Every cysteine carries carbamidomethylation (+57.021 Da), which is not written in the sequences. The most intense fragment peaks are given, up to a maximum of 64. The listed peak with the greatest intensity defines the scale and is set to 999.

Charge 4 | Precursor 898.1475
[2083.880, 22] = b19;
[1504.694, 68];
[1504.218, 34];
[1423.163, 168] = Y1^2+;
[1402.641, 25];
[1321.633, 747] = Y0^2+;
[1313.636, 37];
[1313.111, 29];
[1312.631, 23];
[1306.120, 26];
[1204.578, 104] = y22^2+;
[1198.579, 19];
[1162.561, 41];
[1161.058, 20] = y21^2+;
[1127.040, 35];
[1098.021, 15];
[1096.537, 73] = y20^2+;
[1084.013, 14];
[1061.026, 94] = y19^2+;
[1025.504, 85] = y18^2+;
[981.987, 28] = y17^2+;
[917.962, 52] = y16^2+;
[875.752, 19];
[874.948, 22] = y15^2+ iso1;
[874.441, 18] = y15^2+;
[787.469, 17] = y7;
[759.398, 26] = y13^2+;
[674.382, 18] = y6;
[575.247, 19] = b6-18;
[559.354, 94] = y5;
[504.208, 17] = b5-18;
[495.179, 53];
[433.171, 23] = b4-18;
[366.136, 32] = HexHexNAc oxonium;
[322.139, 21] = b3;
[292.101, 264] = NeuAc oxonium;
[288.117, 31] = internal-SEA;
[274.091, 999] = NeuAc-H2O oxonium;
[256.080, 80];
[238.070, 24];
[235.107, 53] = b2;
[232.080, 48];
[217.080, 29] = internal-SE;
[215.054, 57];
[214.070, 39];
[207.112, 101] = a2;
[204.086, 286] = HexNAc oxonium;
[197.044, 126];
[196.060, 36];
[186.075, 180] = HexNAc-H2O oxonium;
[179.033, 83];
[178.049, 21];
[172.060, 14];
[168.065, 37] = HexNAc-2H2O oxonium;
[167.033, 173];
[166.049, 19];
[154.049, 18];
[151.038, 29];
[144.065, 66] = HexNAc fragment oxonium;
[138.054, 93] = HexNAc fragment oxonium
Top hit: SFSEAASQSTESTERQELDSARLL plus O-linked sugar of composition HexNAc1Hex1NeuAc2 (+947.323 Da), site not determined (highly likely)

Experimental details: Origin (species): Mus musculus. Sample conditions: strain: HEK293T (expression host); material: purified recombinant ADAMTSL2-Myc-6xHis protein. Peptides were produced with chymotrypsin as the protease. MS instrument: Q Exactive | fragmentation: HCD.